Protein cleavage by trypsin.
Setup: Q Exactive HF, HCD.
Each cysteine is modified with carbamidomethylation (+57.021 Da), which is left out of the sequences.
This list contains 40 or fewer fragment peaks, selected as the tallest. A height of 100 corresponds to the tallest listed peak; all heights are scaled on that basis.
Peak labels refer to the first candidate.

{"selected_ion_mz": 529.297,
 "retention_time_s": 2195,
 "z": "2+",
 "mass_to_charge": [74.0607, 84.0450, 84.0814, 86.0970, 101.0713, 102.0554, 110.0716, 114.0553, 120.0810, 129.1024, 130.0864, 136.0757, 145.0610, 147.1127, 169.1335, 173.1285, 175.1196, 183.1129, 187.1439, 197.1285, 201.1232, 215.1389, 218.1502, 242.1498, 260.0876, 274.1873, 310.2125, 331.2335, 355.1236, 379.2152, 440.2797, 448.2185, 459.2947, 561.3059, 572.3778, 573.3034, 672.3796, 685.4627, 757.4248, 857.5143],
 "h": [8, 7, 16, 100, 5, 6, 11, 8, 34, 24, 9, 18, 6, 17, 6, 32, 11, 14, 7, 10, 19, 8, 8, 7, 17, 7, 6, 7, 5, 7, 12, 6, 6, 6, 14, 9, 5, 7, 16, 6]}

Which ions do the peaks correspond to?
[(86.0970, "immonium L/I"), (129.1024, "y1-H2O+"), (201.1232, "y2-NH3+"), (147.1127, "y1+"), (260.0876, "internal SGD"), (84.0814, "immonium K-NH3"), (572.3778, "y5+"), (130.0864, "y1-NH3+"), (218.1502, "y2+"), (114.0553, "b1+"), (685.4627, "y6+"), (331.2335, "y3+"), (84.0450, "immonium Q-NH3"), (857.5143, "y8+"), (459.2947, "y4+"), (101.0713, "immonium Q"), (355.1236, "b4-H2O+")]

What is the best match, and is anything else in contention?
[+42.0106]-ASGDILQIAK [very strong, 99%]

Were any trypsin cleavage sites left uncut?
Count: 0.

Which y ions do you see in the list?
y1, y2, y3, y4, y5, y6 and y8.

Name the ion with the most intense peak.
m/z 86.0970 is labelled immonium L/I, which refers to the immonium ion of leucine or isoleucine.

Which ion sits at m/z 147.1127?
The peak at m/z 147.1127 is y1+: the last residue (K), charge 1+.